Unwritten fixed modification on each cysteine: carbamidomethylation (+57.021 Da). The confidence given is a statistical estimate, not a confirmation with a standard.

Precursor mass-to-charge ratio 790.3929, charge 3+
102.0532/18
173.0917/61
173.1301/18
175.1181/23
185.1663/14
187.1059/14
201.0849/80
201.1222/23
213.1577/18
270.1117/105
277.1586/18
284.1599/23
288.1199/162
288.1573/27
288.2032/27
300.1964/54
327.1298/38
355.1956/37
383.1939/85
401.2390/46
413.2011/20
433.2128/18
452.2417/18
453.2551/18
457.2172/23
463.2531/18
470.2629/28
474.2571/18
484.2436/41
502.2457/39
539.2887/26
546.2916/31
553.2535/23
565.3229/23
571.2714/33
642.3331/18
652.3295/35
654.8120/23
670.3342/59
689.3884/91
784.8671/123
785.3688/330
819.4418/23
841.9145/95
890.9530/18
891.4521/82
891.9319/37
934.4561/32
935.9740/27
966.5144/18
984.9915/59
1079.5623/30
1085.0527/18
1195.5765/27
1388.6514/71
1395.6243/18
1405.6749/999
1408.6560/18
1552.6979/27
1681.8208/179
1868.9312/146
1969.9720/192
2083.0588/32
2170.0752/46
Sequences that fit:
1) AESITSVLYPNDNFESGKELR	firm
Monoisotopic mass: 2368.1547 Da
Share of listed intensity explained: 63%
Cleavages seen: 13 of 20
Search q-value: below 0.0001
Neutral mass: 2368.157 Da
Stretches of unproven order: A1-E2, N11-D12, N13-E15, S16-E19
Peak assignments: {"1405.6749": "y12", "1681.8208": "y14", "288.1199": "b3", "784.8671": "y13(2+)", "270.1117": "b3-H2O", "689.3884": "y6", "383.1939": "b4-H2O", "201.0849": "b2", "1388.6514": "y12-NH3", "173.0917": "a2", "984.9915": "y17(2+)", "670.3342": "b7-H2O", "401.2390": "internal-ITSV", "484.2436": "b5-H2O", "502.2457": "b5", "327.1298": "internal-PND", "571.2714": "b6-H2O", "934.4561": "y16(2+)", "1079.5623": "y9", "288.2032": "y2", "288.1573": "internal-TSV", "175.1181": "y1", "201.1222": "internal-SI", "654.8120": "y11(2+)", "173.1301": "internal-SI-CO", "213.1577": "internal-VL", "463.2531": "internal-SVLY", "474.2571": "y8-H2O(2+)", "890.9530": "y15(2+)", "1085.0527": "y19(2+)", "187.1059": "internal-SV", "185.1663": "internal-VL-CO"}

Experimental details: Experimental condition: organism: Schwanniomyces etchellsii; strain: CECT 11406; material: yeast cells. Cleaved with trypsin. Measurements were performed with TripleTOF 6600+ as the instrument.